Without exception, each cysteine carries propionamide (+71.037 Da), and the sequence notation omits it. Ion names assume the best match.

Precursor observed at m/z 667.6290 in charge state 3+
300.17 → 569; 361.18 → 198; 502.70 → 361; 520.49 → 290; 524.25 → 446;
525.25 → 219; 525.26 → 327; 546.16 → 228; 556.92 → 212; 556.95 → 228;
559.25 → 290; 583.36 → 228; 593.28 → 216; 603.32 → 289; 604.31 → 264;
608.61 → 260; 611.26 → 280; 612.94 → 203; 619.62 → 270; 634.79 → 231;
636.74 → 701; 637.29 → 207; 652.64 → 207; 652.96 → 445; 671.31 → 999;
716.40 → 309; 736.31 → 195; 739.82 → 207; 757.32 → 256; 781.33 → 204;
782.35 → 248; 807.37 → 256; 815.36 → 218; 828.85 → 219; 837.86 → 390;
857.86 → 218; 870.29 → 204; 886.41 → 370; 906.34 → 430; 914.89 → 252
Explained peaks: 361.18 y3, 524.25 y4, 671.31 y5, 886.41 y7, 782.35 y6-NH3, 828.85 y14-NH3++
Shortlist:
  GGNVPQLDAPISQFYADR + an iron(III) ion in place of three protons (+52.911 Da) (site open), probability 0.40
Precursor neutral mass: 1999.865 Da

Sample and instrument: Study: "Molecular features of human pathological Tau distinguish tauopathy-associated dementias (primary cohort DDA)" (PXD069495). organism=Homo sapiens. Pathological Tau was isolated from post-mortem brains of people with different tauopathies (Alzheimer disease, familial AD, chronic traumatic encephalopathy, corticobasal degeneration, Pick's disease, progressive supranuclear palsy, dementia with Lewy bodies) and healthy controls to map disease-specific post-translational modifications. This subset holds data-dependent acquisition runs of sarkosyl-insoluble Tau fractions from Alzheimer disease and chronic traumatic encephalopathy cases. Conditions of this sample: material: cerebral cortex; clinical group: chronic traumatic encephalopathy; extract: sarkosyl-insoluble fraction. Cleaved with trypsin. The instrument used was timsTOF Pro.